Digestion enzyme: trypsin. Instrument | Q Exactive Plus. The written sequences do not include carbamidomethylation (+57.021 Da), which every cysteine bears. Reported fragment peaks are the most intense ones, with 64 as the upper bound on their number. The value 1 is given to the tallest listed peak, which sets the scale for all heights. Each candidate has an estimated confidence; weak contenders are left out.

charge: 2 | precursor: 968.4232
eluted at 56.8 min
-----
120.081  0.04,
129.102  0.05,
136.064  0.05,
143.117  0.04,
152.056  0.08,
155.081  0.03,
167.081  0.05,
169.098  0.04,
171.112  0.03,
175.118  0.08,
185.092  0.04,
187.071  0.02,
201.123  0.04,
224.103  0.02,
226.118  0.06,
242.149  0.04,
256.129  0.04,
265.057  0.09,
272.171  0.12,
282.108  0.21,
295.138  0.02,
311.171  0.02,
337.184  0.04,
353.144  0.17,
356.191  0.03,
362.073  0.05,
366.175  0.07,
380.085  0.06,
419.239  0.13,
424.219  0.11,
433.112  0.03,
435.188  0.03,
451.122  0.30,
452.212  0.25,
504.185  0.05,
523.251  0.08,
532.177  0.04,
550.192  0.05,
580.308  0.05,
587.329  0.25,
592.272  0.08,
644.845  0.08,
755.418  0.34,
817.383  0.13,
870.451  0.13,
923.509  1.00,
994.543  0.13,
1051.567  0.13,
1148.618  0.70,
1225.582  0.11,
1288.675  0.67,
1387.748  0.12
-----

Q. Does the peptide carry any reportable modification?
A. The answer is yes: phosphorylation on S1 and phosphorylation on S7.

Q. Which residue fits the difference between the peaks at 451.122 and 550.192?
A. Between the peaks lies a gap of 99.070, matching valine (V), for which the residue mass is 99.068.

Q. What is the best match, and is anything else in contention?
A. S[+79.9663]PDAVAS[+79.9663]PGAPAPAPAPFR (confidence 0.99)

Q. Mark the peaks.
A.
| m/z | ion |
|---|---|
| 923.509 | y9 |
| 1148.618 | y12 |
| 1288.675 | y14-H3PO4 |
| 755.418 | y7 |
| 451.122 | b4 |
| 452.212 | b5-H3PO4 |
| 587.329 | y5 |
| 282.108 | b3-H3PO4 |
| 353.144 | b4-H3PO4 |
| 994.543 | y10 |
| 1051.567 | y11 |
| 419.239 | y3 |
| 1387.748 | y15-H3PO4 |
| 265.057 | b2 |
| 523.251 | b6-H3PO4 |
| 644.845 | y14-H3PO4++ |
| 175.118 | y1 |
| 380.085 | b3 |
| 226.118 | int(PGA) |
| 362.073 | b3-H2O |
| 167.081 | b2-H3PO4 |
| 550.192 | b5 |
| 120.081 | imm(F) |
| 532.177 | b5-H2O |
| 242.149 | int(AVA) |
| 169.098 | int(AP) |
| 337.184 | int(APAP) |
| 143.117 | int(AV-CO) |
| 155.081 | int(PG) |
| 433.112 | b4-H2O |
| 171.112 | int(AV) |
| 187.071 | int(DA) |

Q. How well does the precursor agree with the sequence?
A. Using the theoretical m/z of 968.4237, one obtains an error of -0.5 ppm.

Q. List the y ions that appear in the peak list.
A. y1, y3, y5, y7, y9, y10, y11 and y12.

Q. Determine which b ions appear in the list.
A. b2, b3, b4 and b5.